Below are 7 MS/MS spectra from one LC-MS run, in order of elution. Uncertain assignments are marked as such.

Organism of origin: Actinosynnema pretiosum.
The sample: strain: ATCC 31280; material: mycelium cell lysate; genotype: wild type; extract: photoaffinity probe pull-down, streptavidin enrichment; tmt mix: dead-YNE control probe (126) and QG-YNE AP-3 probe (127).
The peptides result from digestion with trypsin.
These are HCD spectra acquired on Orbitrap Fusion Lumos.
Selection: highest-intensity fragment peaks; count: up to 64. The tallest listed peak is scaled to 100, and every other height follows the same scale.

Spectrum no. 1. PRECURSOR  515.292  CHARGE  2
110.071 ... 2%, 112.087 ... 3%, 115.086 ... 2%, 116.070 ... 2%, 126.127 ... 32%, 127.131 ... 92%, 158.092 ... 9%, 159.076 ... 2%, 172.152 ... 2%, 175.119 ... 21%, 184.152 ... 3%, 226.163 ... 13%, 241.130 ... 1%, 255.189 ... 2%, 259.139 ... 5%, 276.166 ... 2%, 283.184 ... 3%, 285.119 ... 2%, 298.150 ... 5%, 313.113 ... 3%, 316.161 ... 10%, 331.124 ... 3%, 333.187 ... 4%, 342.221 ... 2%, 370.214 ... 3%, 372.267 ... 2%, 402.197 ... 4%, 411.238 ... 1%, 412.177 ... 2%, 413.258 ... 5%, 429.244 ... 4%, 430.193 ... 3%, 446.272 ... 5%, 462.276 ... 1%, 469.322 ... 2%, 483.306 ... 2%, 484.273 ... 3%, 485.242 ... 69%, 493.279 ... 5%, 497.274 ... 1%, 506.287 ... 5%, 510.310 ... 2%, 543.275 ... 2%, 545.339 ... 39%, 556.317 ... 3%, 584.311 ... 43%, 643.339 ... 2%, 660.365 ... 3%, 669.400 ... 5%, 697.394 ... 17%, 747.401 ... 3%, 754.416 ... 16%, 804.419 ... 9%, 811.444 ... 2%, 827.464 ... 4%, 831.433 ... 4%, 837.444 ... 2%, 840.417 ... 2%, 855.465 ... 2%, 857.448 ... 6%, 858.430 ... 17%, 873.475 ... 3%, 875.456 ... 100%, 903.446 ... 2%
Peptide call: PKGSDVLGTR
Confidence in the match: 0.90
Share of listed intensity explained: 45%
From protein: Aspartyl/glutamyl-tRNA(Asn/Gln) amidotransferase subunit B (gatB, A0AA45L493)
Taxon: Actinosynnema pretiosum
Peak labels:
110.071 ... 2% n/a, 112.087 ... 3% R-NH3 immonium, 115.086 ... 2% n/a, 116.070 ... 2% n/a, 126.127 ... 32% n/a, 127.131 ... 92% n/a, 158.092 ... 9% y1-NH3, 159.076 ... 2% int. GT, 172.152 ... 2% n/a, 175.119 ... 21% y1, 184.152 ... 3% n/a, 226.163 ... 13% n/a, 241.130 ... 1% n/a, 255.189 ... 2% n/a, 259.139 ... 5% y2-NH3, 276.166 ... 2% y2, 283.184 ... 3% n/a, 285.119 ... 2% n/a, 298.150 ... 5% n/a, 313.113 ... 3% n/a, 316.161 ... 10% y3-NH3, 331.124 ... 3% n/a, 333.187 ... 4% y3, 342.221 ... 2% n/a, 370.214 ... 3% b4, 372.267 ... 2% n/a, 402.197 ... 4% n/a, 411.238 ... 1% n/a, 412.177 ... 2% n/a, 413.258 ... 5% n/a, 429.244 ... 4% y4-NH3, 430.193 ... 3% n/a, 446.272 ... 5% y4, 462.276 ... 1% n/a, 469.322 ... 2% n/a, 483.306 ... 2% n/a, 484.273 ... 3% n/a, 485.242 ... 69% b5, 493.279 ... 5% n/a, 497.274 ... 1% n/a, 506.287 ... 5% p-H2O^2, 510.310 ... 2% n/a, 543.275 ... 2% n/a, 545.339 ... 39% y5, 556.317 ... 3% n/a, 584.311 ... 43% b6, 643.339 ... 2% y6-NH3, 660.365 ... 3% y6, 669.400 ... 5% n/a, 697.394 ... 17% b7, 747.401 ... 3% y7, 754.416 ... 16% b8, 804.419 ... 9% y8, 811.444 ... 2% n/a, 827.464 ... 4% a9, 831.433 ... 4% n/a, 837.444 ... 2% b9-H2O, 840.417 ... 2% n/a, 855.465 ... 2% b9, 857.448 ... 6% n/a, 858.430 ... 17% n/a, 873.475 ... 3% n/a, 875.456 ... 100% n/a, 903.446 ... 2% n/a

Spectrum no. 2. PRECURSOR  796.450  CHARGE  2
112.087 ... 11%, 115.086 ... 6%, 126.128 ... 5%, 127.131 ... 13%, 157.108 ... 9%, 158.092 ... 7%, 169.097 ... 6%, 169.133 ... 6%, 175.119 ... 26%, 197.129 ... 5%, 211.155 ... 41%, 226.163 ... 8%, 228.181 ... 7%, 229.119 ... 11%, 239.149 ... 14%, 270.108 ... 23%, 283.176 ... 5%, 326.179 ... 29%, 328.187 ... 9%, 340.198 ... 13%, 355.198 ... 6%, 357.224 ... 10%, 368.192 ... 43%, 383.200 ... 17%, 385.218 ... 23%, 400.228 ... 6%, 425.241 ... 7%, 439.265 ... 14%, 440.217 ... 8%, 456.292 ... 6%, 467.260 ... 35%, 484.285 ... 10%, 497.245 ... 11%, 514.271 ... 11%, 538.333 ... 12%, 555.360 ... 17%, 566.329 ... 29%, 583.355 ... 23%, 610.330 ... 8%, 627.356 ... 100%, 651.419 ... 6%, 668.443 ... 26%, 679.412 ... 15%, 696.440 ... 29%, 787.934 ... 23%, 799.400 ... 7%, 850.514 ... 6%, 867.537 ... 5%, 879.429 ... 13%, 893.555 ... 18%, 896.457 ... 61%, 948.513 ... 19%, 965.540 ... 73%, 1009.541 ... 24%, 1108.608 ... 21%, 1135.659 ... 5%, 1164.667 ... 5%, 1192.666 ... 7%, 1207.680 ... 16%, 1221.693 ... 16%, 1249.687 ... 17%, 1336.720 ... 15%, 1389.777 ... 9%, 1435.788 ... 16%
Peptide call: RVEVVLPGDLGGGPAR
Confidence in the match: 0.99
Share of listed intensity explained: 83%
From protein: Biotin-dependent acyl-coenzyme A carboxylase alpha3 subunit (KCV87_23990, A0AA45L456)
Taxon: Actinosynnema pretiosum
Peak labels:
112.087 ... 11% R-NH3 immonium, 115.086 ... 6% n/a, 126.128 ... 5% n/a, 127.131 ... 13% n/a, 157.108 ... 9% y1-H2O, 158.092 ... 7% y1-NH3, 169.097 ... 6% int. PA, 169.133 ... 6% n/a, 175.119 ... 26% y1, 197.129 ... 5% n/a, 211.155 ... 41% n/a, 226.163 ... 8% n/a, 228.181 ... 7% a2, 229.119 ... 11% int. VE, 239.149 ... 14% b2-NH3, 270.108 ... 23% int. PGD, 283.176 ... 5% n/a, 326.179 ... 29% y3-NH3, 328.187 ... 9% int. VEV, 340.198 ... 13% n/a, 355.198 ... 6% n/a, 357.224 ... 10% a3, 368.192 ... 43% b3-NH3, 383.200 ... 17% y4-NH3, 385.218 ... 23% b3, 400.228 ... 6% y4, 425.241 ... 7% n/a, 439.265 ... 14% n/a, 440.217 ... 8% n/a, 456.292 ... 6% a4, 467.260 ... 35% b4-NH3, 484.285 ... 10% b4, 497.245 ... 11% y6-NH3, 514.271 ... 11% y6, 538.333 ... 12% n/a, 555.360 ... 17% a5, 566.329 ... 29% b5-NH3, 583.355 ... 23% b5, 610.330 ... 8% y7-NH3, 627.356 ... 100% y7, 651.419 ... 6% n/a, 668.443 ... 26% a6, 679.412 ... 15% b6-NH3, 696.440 ... 29% b6, 787.934 ... 23% p-NH3^2, 799.400 ... 7% y9, 850.514 ... 6% b8, 867.537 ... 5% n/a, 879.429 ... 13% y10-NH3, 893.555 ... 18% n/a, 896.457 ... 61% y10, 948.513 ... 19% b9-NH3, 965.540 ... 73% b9, 1009.541 ... 24% y11, 1108.608 ... 21% y12, 1135.659 ... 5% n/a, 1164.667 ... 5% a12, 1192.666 ... 7% b12, 1207.680 ... 16% y13, 1221.693 ... 16% a13, 1249.687 ... 17% b13, 1336.720 ... 15% y14, 1389.777 ... 9% n/a, 1435.788 ... 16% y15

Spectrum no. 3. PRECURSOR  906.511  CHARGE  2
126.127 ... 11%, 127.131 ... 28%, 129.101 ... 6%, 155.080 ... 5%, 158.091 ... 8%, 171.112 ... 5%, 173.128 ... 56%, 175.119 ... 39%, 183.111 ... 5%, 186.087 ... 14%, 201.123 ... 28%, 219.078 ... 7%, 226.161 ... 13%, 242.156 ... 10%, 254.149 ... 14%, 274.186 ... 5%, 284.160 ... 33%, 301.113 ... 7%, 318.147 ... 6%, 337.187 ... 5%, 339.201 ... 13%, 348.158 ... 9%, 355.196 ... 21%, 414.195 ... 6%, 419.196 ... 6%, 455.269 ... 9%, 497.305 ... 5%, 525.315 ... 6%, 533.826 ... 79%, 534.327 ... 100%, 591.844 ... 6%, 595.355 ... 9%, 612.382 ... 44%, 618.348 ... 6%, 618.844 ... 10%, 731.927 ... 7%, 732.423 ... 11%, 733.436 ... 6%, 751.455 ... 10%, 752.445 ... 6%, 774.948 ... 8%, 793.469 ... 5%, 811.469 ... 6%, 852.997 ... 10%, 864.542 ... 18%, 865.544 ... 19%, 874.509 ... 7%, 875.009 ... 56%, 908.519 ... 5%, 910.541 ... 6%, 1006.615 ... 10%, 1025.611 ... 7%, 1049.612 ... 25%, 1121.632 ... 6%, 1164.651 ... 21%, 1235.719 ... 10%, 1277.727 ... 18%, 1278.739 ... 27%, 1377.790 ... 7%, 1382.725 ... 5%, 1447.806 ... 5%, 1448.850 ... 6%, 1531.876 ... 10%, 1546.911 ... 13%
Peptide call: TVM(ox)AVLN(deam)GQLRPIQVR
Confidence in the match: 0.75
Other contenders: other - 0.25
Peak labels:
126.127 ... 11% n/a, 127.131 ... 28% n/a, 129.101 ... 6% n/a, 155.080 ... 5% n/a, 158.091 ... 8% y1-NH3, 171.112 ... 5% n/a, 173.128 ... 56% a2, 175.119 ... 39% y1, 183.111 ... 5% b2-H2O, 186.087 ... 14% n/a, 201.123 ... 28% b2, 219.078 ... 7% n/a, 226.161 ... 13% n/a, 242.156 ... 10% n/a, 254.149 ... 14% n/a, 274.186 ... 5% y2, 284.160 ... 33% b3-CH4SO, 301.113 ... 7% int. N(deam)GQ, 318.147 ... 6% int. VM(ox)A, 337.187 ... 5% n/a, 339.201 ... 13% int. PIQ, 348.158 ... 9% b3, 355.196 ... 21% b4-CH4SO, 414.195 ... 6% int. LN(deam)GQ, 419.196 ... 6% b4, 455.269 ... 9% int. GQLR, 497.305 ... 5% n/a, 525.315 ... 6% y9-NH3^2, 533.826 ... 79% y9^2, 534.327 ... 100% y9^2 M+1, 591.844 ... 6% n/a, 595.355 ... 9% y5-NH3, 612.382 ... 44% y5, 618.348 ... 6% n/a, 618.844 ... 10% n/a, 731.927 ... 7% n/a, 732.423 ... 11% n/a, 733.436 ... 6% n/a, 751.455 ... 10% y6-NH3, 752.445 ... 6% n/a, 774.948 ... 8% n/a, 793.469 ... 5% n/a, 811.469 ... 6% n/a, 852.997 ... 10% n/a, 864.542 ... 18% y7-NH3, 865.544 ... 19% y7-NH3 M+1, 874.509 ... 7% p-CH4SO^2, 875.009 ... 56% n/a, 908.519 ... 5% n/a, 910.541 ... 6% n/a, 1006.615 ... 10% n/a, 1025.611 ... 7% n/a, 1049.612 ... 25% y9-NH3, 1121.632 ... 6% n/a, 1164.651 ... 21% y10-NH3, 1235.719 ... 10% n/a, 1277.727 ... 18% y11-NH3, 1278.739 ... 27% y11-NH3 M+1, 1377.790 ... 7% n/a, 1382.725 ... 5% n/a, 1447.806 ... 5% n/a, 1448.850 ... 6% n/a, 1531.876 ... 10% n/a, 1546.911 ... 13% n/a

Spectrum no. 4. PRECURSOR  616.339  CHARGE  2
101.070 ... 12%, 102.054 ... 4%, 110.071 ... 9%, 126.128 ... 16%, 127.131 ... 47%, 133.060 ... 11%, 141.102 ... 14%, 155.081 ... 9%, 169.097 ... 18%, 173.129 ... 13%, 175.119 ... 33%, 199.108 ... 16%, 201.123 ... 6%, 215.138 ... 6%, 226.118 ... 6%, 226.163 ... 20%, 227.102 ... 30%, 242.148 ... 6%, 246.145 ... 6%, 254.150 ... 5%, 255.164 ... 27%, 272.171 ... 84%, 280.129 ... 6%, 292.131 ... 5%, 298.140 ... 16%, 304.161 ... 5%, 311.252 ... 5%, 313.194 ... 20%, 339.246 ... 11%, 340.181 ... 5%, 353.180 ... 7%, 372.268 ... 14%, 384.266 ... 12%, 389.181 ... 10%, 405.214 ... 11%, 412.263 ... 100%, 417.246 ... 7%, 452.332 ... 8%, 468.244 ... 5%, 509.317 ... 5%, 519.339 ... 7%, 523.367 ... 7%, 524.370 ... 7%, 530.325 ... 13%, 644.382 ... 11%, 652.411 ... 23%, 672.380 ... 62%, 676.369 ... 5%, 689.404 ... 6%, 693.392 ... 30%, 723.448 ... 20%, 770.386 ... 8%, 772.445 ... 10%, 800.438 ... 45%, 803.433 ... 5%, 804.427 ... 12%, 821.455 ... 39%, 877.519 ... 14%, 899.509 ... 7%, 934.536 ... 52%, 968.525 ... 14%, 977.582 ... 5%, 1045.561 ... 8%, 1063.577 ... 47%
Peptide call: APEIQYLLER
Confidence in the match: 0.99
Share of listed intensity explained: 31%
From protein: Pyruvate dehydrogenase E1 component (aceE, A0AA45LD23)
Taxon: Actinosynnema pretiosum
Peak labels:
101.070 ... 12% Q immonium, 102.054 ... 4% E immonium, 110.071 ... 9% n/a, 126.128 ... 16% n/a, 127.131 ... 47% n/a, 133.060 ... 11% n/a, 141.102 ... 14% a2, 155.081 ... 9% n/a, 169.097 ... 18% b2, 173.129 ... 13% n/a, 175.119 ... 33% y1, 199.108 ... 16% n/a, 201.123 ... 6% n/a, 215.138 ... 6% n/a, 226.118 ... 6% n/a, 226.163 ... 20% n/a, 227.102 ... 30% n/a, 242.148 ... 6% n/a, 246.145 ... 6% n/a, 254.150 ... 5% n/a, 255.164 ... 27% n/a, 272.171 ... 84% n/a, 280.129 ... 6% b3-H2O, 292.131 ... 5% n/a, 298.140 ... 16% b3, 304.161 ... 5% y2, 311.252 ... 5% n/a, 313.194 ... 20% n/a, 339.246 ... 11% n/a, 340.181 ... 5% n/a, 353.180 ... 7% n/a, 372.268 ... 14% n/a, 384.266 ... 12% n/a, 389.181 ... 10% n/a, 405.214 ... 11% int. IQY, 412.263 ... 100% n/a, 417.246 ... 7% y3, 452.332 ... 8% n/a, 468.244 ... 5% int. PEIQ, 509.317 ... 5% n/a, 519.339 ... 7% n/a, 523.367 ... 7% n/a, 524.370 ... 7% n/a, 530.325 ... 13% y4, 644.382 ... 11% n/a, 652.411 ... 23% n/a, 672.380 ... 62% n/a, 676.369 ... 5% y5-NH3, 689.404 ... 6% n/a, 693.392 ... 30% y5, 723.448 ... 20% n/a, 770.386 ... 8% n/a, 772.445 ... 10% n/a, 800.438 ... 45% n/a, 803.433 ... 5% y6-H2O, 804.427 ... 12% y6-NH3, 821.455 ... 39% y6, 877.519 ... 14% n/a, 899.509 ... 7% n/a, 934.536 ... 52% y7, 968.525 ... 14% n/a, 977.582 ... 5% n/a, 1045.561 ... 8% y8-H2O, 1063.577 ... 47% y8

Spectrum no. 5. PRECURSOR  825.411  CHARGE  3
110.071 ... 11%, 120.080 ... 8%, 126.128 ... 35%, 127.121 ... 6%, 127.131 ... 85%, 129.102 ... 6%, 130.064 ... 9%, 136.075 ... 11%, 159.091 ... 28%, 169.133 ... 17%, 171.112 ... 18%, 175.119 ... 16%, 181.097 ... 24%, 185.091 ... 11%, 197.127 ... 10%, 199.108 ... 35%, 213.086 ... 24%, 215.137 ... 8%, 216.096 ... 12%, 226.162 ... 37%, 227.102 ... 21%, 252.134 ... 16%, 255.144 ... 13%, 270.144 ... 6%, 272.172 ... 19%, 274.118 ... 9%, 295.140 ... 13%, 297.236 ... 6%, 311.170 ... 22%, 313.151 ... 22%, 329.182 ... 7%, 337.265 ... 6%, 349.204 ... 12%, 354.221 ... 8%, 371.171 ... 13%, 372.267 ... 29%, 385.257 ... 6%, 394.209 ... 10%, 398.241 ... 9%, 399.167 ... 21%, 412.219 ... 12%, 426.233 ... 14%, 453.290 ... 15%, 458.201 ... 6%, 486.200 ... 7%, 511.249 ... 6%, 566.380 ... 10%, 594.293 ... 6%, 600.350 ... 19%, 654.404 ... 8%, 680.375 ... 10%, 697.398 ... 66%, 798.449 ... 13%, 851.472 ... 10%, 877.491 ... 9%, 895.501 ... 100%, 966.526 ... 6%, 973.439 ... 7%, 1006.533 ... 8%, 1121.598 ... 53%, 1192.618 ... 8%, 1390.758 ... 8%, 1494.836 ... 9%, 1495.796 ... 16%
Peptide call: WSPDWPVNTPTAPEPTPSQIPR selected as M+1
Confidence in the match: 0.98
Share of listed intensity explained: 49%
From protein: Toll/interleukin-1 receptor domain-containing protein (KCV87_11980, A0AA45LBT5)
Taxon: Actinosynnema pretiosum
Peak labels:
110.071 ... 11% n/a, 120.080 ... 8% n/a, 126.128 ... 35% n/a, 127.121 ... 6% n/a, 127.131 ... 85% n/a, 129.102 ... 6% n/a, 130.064 ... 9% n/a, 136.075 ... 11% n/a, 159.091 ... 28% W immonium, 169.133 ... 17% n/a, 171.112 ... 18% n/a, 175.119 ... 16% y1, 181.097 ... 24% n/a, 185.091 ... 11% n/a, 197.127 ... 10% n/a, 199.108 ... 35% n/a, 213.086 ... 24% n/a, 215.137 ... 8% n/a, 216.096 ... 12% n/a, 226.162 ... 37% n/a, 227.102 ... 21% n/a, 252.134 ... 16% int. PTA-H2O, 255.144 ... 13% y2-NH3, 270.144 ... 6% int. PTA, 272.172 ... 19% y2, 274.118 ... 9% b2, 295.140 ... 13% int. NTP-H2O, 297.236 ... 6% n/a, 311.170 ... 22% int. PVN, 313.151 ... 22% int. NTP, 329.182 ... 7% int. SQI, 337.265 ... 6% n/a, 349.204 ... 12% y6^2, 354.221 ... 8% n/a, 371.171 ... 13% b3, 372.267 ... 29% n/a, 385.257 ... 6% y3, 394.209 ... 10% n/a, 398.241 ... 9% n/a, 399.167 ... 21% int. PDW, 412.219 ... 12% int. PVNT, 426.233 ... 14% int. PSQI, 453.290 ... 15% n/a, 458.201 ... 6% a4, 486.200 ... 7% b4, 511.249 ... 6% int. PTPSQ, 566.380 ... 10% n/a, 594.293 ... 6% n/a, 600.350 ... 19% y5, 654.404 ... 8% n/a, 680.375 ... 10% y6-NH3, 697.398 ... 66% y6, 798.449 ... 13% y7, 851.472 ... 10% n/a, 877.491 ... 9% y8-H2O, 895.501 ... 100% y8, 966.526 ... 6% n/a, 973.439 ... 7% n/a, 1006.533 ... 8% y9-H2O, 1121.598 ... 53% y10, 1192.618 ... 8% n/a, 1390.758 ... 8% n/a, 1494.836 ... 9% n/a, 1495.796 ... 16% n/a

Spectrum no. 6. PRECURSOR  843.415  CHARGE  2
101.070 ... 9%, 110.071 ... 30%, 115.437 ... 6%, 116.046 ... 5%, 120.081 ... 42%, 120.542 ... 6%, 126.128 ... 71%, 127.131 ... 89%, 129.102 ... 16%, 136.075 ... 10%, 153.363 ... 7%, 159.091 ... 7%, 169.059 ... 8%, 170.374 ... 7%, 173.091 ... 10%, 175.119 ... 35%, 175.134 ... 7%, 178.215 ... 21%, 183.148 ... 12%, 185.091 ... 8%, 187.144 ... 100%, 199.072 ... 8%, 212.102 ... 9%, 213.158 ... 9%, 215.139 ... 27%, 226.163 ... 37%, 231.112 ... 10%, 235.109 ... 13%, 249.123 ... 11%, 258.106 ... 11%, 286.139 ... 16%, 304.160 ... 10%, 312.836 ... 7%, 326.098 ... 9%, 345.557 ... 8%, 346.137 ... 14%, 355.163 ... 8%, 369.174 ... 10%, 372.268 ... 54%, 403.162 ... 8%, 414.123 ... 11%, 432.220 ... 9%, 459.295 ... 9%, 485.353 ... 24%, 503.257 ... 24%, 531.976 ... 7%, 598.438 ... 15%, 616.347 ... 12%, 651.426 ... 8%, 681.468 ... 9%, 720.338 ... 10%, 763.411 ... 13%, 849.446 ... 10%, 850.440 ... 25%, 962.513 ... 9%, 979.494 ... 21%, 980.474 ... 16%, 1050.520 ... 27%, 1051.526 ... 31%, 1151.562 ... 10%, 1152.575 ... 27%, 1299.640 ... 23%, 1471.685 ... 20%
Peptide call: TLGDFTAESFLAQER selected as M+1
Confidence in the match: 0.99
Share of listed intensity explained: 39%
From protein: DUF885 domain-containing protein (KCV87_29570, A0AA45R363)
Taxon: Actinosynnema pretiosum
Peak labels:
101.070 ... 9% Q immonium, 110.071 ... 30% n/a, 115.437 ... 6% n/a, 116.046 ... 5% n/a, 120.081 ... 42% F immonium, 120.542 ... 6% n/a, 126.128 ... 71% n/a, 127.131 ... 89% n/a, 129.102 ... 16% n/a, 136.075 ... 10% n/a, 153.363 ... 7% n/a, 159.091 ... 7% n/a, 169.059 ... 8% n/a, 170.374 ... 7% n/a, 173.091 ... 10% n/a, 175.119 ... 35% y1, 175.134 ... 7% n/a, 178.215 ... 21% n/a, 183.148 ... 12% n/a, 185.091 ... 8% n/a, 187.144 ... 100% a2, 199.072 ... 8% n/a, 212.102 ... 9% n/a, 213.158 ... 9% n/a, 215.139 ... 27% b2, 226.163 ... 37% n/a, 231.112 ... 10% n/a, 235.109 ... 13% n/a, 249.123 ... 11% n/a, 258.106 ... 11% n/a, 286.139 ... 16% int. LGD, 304.160 ... 10% y2, 312.836 ... 7% n/a, 326.098 ... 9% n/a, 345.557 ... 8% n/a, 346.137 ... 14% n/a, 355.163 ... 8% n/a, 369.174 ... 10% b4-H2O, 372.268 ... 54% n/a, 403.162 ... 8% n/a, 414.123 ... 11% n/a, 432.220 ... 9% y3, 459.295 ... 9% n/a, 485.353 ... 24% n/a, 503.257 ... 24% y4, 531.976 ... 7% n/a, 598.438 ... 15% n/a, 616.347 ... 12% y5, 651.426 ... 8% n/a, 681.468 ... 9% n/a, 720.338 ... 10% n/a, 763.411 ... 13% y6, 849.446 ... 10% n/a, 850.440 ... 25% y7, 962.513 ... 9% n/a, 979.494 ... 21% y8, 980.474 ... 16% n/a, 1050.520 ... 27% y9, 1051.526 ... 31% y9 M+1, 1151.562 ... 10% y10, 1152.575 ... 27% y10 M+1, 1299.640 ... 23% n/a, 1471.685 ... 20% n/a

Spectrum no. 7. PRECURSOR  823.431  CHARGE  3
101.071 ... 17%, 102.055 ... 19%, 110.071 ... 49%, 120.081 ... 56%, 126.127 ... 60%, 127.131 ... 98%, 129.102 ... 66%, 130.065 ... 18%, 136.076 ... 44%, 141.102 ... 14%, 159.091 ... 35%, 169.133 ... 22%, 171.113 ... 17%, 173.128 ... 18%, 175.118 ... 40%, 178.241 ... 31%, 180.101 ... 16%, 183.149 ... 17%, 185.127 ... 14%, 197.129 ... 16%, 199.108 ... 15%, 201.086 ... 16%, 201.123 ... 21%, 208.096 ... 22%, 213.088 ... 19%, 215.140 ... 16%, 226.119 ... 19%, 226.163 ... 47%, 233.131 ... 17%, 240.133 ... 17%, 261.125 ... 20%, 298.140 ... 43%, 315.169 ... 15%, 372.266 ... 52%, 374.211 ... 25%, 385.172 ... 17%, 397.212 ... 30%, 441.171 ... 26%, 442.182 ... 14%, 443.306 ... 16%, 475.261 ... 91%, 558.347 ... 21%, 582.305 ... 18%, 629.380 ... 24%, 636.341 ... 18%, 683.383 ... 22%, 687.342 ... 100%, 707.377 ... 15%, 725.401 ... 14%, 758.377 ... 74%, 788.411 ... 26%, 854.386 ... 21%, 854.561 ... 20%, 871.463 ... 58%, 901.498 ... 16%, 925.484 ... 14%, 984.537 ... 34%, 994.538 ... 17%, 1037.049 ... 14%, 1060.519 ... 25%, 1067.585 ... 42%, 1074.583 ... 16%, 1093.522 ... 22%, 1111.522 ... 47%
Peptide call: VGTPAEVAAEADLIM(ox)ILAPDTAQR
Confidence in the match: 0.90
Share of listed intensity explained: 39%
From protein: Ketol-acid reductoisomerase (NADP(+)) (ilvC, A0AA45R2K5)
Taxon: Actinosynnema pretiosum
Peak labels:
101.071 ... 17% Q immonium, 102.055 ... 19% E immonium, 110.071 ... 49% n/a, 120.081 ... 56% n/a, 126.127 ... 60% n/a, 127.131 ... 98% n/a, 129.102 ... 66% a2, 130.065 ... 18% n/a, 136.076 ... 44% n/a, 141.102 ... 14% n/a, 159.091 ... 35% n/a, 169.133 ... 22% n/a, 171.113 ... 17% n/a, 173.128 ... 18% n/a, 175.118 ... 40% y1, 178.241 ... 31% n/a, 180.101 ... 16% n/a, 183.149 ... 17% n/a, 185.127 ... 14% n/a, 197.129 ... 16% n/a, 199.108 ... 15% n/a, 201.086 ... 16% n/a, 201.123 ... 21% n/a, 208.096 ... 22% n/a, 213.088 ... 19% n/a, 215.140 ... 16% n/a, 226.119 ... 19% n/a, 226.163 ... 47% n/a, 233.131 ... 17% n/a, 240.133 ... 17% b3-H2O, 261.125 ... 20% n/a, 298.140 ... 43% int. PAE, 315.169 ... 15% n/a, 372.266 ... 52% n/a, 374.211 ... 25% y3, 385.172 ... 17% int. APDT, 397.212 ... 30% n/a, 441.171 ... 26% n/a, 442.182 ... 14% n/a, 443.306 ... 16% n/a, 475.261 ... 91% y4, 558.347 ... 21% n/a, 582.305 ... 18% n/a, 629.380 ... 24% n/a, 636.341 ... 18% b7-H2O, 683.383 ... 22% n/a, 687.342 ... 100% y6, 707.377 ... 15% b8-H2O, 725.401 ... 14% n/a, 758.377 ... 74% y7, 788.411 ... 26% n/a, 854.386 ... 21% n/a, 854.561 ... 20% n/a, 871.463 ... 58% y8, 901.498 ... 16% n/a, 925.484 ... 14% n/a, 984.537 ... 34% y9, 994.538 ... 17% n/a, 1037.049 ... 14% n/a, 1060.519 ... 25% n/a, 1067.585 ... 42% y10-CH4SO, 1074.583 ... 16% n/a, 1093.522 ... 22% b12-H2O, 1111.522 ... 47% b12